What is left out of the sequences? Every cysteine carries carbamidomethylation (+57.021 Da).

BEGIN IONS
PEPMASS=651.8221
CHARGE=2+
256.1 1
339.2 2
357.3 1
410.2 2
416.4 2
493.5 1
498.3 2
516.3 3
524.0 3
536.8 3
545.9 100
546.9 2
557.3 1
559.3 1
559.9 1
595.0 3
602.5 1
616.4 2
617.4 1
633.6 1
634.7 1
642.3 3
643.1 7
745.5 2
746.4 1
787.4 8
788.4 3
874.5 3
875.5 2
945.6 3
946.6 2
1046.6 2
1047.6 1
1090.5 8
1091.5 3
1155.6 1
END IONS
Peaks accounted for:
y9++ 545.9
a7+ 787.4
y9+ 1090.5
precursor-H2O++ 643.1
y7-H2O+ 874.5
y9+ iso1 1091.5
y9-H2O++ 536.8
y7-H2O+ iso1 875.5
Shortlist:
1) VLPTCDEEALR, probability 90%
PTMs: only the fixed ones
Elemental formula: C54H91N15O20S
Calculated monoisotopic mass: 1301.6286 Da
Mass error: +0.8 ppm
Share of listed intensity explained: 72%
Protein match: HotDog ACOT-type domain-containing protein (CHLRE_01g037350v5, A0A2K3E750)
Protein positions: 500-510
Species: Chlamydomonas reinhardtii
Observed mass: 1301.630 Da
Order not shown by the fragments: V1-L2, P3-R11

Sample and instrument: Sampled organism(s): Chlamydomonas reinhardtii. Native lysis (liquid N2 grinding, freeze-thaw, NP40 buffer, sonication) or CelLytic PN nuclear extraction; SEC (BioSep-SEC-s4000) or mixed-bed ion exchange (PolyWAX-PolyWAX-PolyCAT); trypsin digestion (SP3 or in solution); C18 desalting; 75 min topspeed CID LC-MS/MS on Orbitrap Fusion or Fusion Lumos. The sample: run type: fraction series; strain: UTEX 2337 (cell wall-less); material: whole cells; extract: nuclear extract (CelLytic PN kit); method: size exclusion fractionation (BioSep-SEC-s4000), Orbitrap Fusion; fraction: 27. The digestion used trypsin. Fragment tolerance: 0.5 m/z.